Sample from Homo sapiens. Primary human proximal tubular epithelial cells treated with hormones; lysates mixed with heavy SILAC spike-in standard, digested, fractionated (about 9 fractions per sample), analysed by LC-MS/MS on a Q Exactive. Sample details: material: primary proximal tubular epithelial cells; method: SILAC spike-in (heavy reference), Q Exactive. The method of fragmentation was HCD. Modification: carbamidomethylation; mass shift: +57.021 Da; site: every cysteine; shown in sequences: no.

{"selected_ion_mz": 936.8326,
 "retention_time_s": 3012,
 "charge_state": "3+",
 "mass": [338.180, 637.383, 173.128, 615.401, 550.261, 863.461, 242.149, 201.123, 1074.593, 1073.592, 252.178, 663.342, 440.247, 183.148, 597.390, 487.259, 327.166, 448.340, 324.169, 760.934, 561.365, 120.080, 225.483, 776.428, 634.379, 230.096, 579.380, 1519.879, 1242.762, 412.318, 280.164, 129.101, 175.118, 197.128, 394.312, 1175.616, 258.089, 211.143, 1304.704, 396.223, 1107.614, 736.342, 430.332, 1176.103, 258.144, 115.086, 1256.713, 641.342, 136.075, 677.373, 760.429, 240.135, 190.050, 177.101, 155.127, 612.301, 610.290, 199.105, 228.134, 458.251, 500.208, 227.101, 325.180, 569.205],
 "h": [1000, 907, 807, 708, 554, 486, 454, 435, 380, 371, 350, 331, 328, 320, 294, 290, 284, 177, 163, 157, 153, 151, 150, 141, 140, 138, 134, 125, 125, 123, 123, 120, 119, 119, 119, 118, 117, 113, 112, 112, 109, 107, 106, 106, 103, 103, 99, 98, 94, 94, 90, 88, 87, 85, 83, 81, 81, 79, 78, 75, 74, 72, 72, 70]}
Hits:
  SIGSLPCLEHVSLLNNPLSIIPDYR isolated at M+1 (85%)
  anything else (15%)
Modified residues: only the fixed ones | Matched intensity: 43% | Backbone bonds with an ion: 10 of 24 | Source protein: Nischarin (NISCH, Q9Y2I1) | Position in protein: 397-421 | Order not shown by the fragments: S1-I2, S4-L5, P6-N16, P17-L18, P22-D23
Fragment ions:
y2 338.180
a2 173.128
y4 550.261
y7 863.461
b2 201.123
y9 isotope 1074.593
y9 1073.592
y5 663.342
b5-H2O 440.247
b4-H2O 327.166
y6 776.428
y1 175.118
y20++ 1175.616
internal PCLEHV 736.342
b3 258.144
Imm-Y 136.075
b3-H2O 240.135